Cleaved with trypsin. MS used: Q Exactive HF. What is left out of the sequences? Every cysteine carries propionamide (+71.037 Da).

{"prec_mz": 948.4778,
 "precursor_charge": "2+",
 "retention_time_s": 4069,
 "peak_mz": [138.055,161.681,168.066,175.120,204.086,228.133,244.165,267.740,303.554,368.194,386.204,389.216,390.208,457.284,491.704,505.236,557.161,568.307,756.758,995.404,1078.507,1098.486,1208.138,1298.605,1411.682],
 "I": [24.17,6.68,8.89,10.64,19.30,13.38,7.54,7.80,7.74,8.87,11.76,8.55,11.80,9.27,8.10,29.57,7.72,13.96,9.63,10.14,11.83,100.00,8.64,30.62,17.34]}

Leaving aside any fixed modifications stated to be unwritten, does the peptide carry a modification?
Yes, specifically deamidation on N13.

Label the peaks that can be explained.
y1 = 175.120, y3 = 390.208, y4 = 505.236, y9 = 1098.486, y11 = 1298.605, y12 = 1411.682, b2 = 228.133, b4 = 386.204, b4-H2O = 368.194

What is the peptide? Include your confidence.
VQSAVITVPAYFN(+0.98)DSQR
Conf.: probable

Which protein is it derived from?
Heat shock-related 70 kDa protein 2 (HSPA2, P34933), residues 140 to 156.

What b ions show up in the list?
b2 and b4.